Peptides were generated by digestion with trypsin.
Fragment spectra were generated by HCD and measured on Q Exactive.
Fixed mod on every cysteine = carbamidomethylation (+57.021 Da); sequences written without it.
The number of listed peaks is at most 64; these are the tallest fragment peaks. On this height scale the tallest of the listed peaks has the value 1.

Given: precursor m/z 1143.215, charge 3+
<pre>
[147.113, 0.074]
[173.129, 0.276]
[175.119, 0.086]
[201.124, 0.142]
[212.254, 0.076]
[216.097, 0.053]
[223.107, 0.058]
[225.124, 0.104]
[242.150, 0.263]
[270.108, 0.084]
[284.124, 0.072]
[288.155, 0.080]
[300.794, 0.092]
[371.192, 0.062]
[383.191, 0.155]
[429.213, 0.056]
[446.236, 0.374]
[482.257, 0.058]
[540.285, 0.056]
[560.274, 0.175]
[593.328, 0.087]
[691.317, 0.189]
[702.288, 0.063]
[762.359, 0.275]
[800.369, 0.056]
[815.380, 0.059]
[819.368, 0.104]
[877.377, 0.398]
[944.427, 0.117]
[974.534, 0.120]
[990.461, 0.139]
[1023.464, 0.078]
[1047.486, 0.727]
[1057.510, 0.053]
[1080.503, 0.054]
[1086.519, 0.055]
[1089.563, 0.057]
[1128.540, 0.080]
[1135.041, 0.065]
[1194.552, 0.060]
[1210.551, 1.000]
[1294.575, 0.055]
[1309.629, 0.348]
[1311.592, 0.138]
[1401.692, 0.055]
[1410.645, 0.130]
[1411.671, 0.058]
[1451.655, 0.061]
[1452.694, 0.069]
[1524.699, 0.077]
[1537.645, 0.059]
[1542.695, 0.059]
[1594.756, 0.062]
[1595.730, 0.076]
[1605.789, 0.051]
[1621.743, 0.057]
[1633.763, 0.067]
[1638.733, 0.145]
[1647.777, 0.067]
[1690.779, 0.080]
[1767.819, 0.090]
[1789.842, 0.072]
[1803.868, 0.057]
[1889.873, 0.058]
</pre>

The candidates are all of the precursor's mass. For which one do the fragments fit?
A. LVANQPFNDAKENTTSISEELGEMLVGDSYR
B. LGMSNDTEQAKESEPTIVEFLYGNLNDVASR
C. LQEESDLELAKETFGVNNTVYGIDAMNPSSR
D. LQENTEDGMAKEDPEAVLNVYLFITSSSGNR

Answer: C

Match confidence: 99%
Matched peaks:
173.129  TV-CO internal
175.119  y1
201.124  TV internal
216.097  NT internal
225.124  b2-NH3
242.150  b2
371.192  b3
429.213  y4-NH3
446.236  y4
560.274  y5
691.317  y6
702.288  b6
762.359  y7
815.380  b7
877.377  y8
944.427  b8
990.461  y9
1047.486  y10
1057.510  b9
1086.519  y20++
1128.540  b10
1210.551  y11
1309.629  y12
1410.645  y13
1524.699  y14
1605.789  a14
1621.743  y15-NH3
1633.763  b14
1638.733  y15